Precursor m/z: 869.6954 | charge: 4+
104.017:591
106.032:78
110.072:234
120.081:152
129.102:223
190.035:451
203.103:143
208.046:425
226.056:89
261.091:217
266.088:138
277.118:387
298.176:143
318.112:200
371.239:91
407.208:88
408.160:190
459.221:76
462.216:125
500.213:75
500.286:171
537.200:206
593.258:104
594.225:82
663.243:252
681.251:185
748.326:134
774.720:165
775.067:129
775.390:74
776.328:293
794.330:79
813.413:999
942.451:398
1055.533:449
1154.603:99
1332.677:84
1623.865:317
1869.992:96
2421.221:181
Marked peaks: 371.24 (y3), 500.29 (y4), 813.41 (y7), 407.21 (y7^2), 942.45 (y8), 1055.53 (y9), 1154.60 (y10), 203.10 (b2), 1869.99 (b17), 774.72 (b21^3), 2421.22 (b22), 298.18 (b3-H2O), 110.07 (H immonium)
Peptide candidates:
1. TTIESHLTTTSDRITVLHADEVIEPTDEPVR, probability 90%
Calculated mass: 3474.7478 Da; Precursor mass error: +1.3 ppm; Intensity explained: 38%; Cleavages seen: 8 of 30; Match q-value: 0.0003; Protein: Phosphate acyltransferase (plsX, P71018); Residues: 40-70; Order taken from the database: I3-L17, H18-E21, P25-D27, P29-R31

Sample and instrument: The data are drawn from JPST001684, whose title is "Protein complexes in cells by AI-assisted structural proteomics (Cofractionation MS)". Organism(s): Bacillus subtilis subsp. subtilis str. 168. Recorded for this sample: strain: 168. The peptides result from digestion with trypsin. The instrument in this experiment was Q Exactive.